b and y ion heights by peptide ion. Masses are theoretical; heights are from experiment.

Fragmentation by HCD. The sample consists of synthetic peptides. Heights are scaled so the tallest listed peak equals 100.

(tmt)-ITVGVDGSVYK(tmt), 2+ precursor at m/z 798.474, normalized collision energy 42
343.254 100 b1
376.276 74 y1
444.302 97 b2
539.339 61 y2
543.370 32 b3
600.392 51 b4
627.351 1 y10²⁺
638.407 14 y3
699.460 13 b5
725.440 8 y4
782.461 44 y5
814.487 28 b6
871.509 8 b7
897.488 14 y6
958.541 16 b8
1053.578 14 y8
1057.609 4 b9
1152.646 5 y9
1220.672 2 b10
1253.694 8 y10

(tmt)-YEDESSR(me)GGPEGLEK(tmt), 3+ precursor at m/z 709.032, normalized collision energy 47
376.276 93 y1
393.234 54 b1
451.263 4 y6²⁺
505.318 53 y2
522.276 36 b2
555.767 3 b7²⁺
584.278 2 b8²⁺
612.788 3 b9²⁺
618.402 14 y3
637.303 100 b3
675.424 43 y4
680.375 3 y11²⁺
725.836 5 b11²⁺
744.896 6 y12²⁺
754.347 5 b12²⁺
766.346 33 b4
802.410 3 y13²⁺
804.466 13 y5
853.378 22 b5
901.519 10 y6
940.410 12 b6
958.541 5 y7
1015.562 13 y8

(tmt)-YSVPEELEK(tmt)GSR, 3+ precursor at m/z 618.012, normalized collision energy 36
175.119 28 y1
262.151 3 y2
319.172 8 y3
338.719 37 y4²⁺
393.234 28 b1
403.240 4 y5²⁺
459.782 59 y6²⁺
480.266 50 b2
524.303 51 y7²⁺
579.334 100 b3
588.825 3 y8²⁺
637.351 85 y9²⁺
676.430 9 y4
686.885 14 y10²⁺
730.401 46 y11²⁺
767.432 18 b9²⁺
795.943 9 b10²⁺
805.429 41 b5
839.459 36 b11²⁺
918.557 7 y6
934.472 39 b6
1047.600 10 y7
1176.642 15 y8
1273.695 66 y9
1372.763 2 y10
1459.795 6 y11

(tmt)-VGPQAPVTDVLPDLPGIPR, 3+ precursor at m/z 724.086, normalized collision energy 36
175.119 5 y1
272.172 8 y2
326.711 1 y6²⁺
329.239 4 b1
386.260 5 b2
432.751 3 y8²⁺
442.277 2 y4
539.330 30 y5
611.371 30 b4
652.414 55 y6
682.409 100 b5
767.441 10 y7
779.461 2 b6
780.443 3 y15²⁺
864.494 95 y8
878.530 12 b7
977.578 18 y9
979.577 5 b8
1076.646 6 y10
1094.604 43 b9
1191.673 4 y11
1193.673 14 b10
1292.721 6 y12
1306.757 7 b11

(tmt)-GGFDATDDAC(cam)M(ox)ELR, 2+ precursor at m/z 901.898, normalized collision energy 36
175.119 43 y1
287.192 11 b1
288.203 54 y2
344.213 13 b2
417.246 6 y3
491.282 13 b3
606.308 100 b4
677.346 21 b5
778.393 13 b6
795.349 15 y6
893.420 52 b7
910.376 5 y7
1008.447 83 b8
1079.484 27 b9
1197.487 5 y10
1239.515 16 b10

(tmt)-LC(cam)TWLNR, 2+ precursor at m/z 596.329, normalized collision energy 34
175.119 100 y1
289.162 13 y2
343.254 45 b1
402.246 8 y3
503.285 27 b2
588.325 56 y4
604.333 63 b3
689.373 14 y5
790.412 76 b4
849.404 54 y6
903.496 52 b5
1017.539 42 b6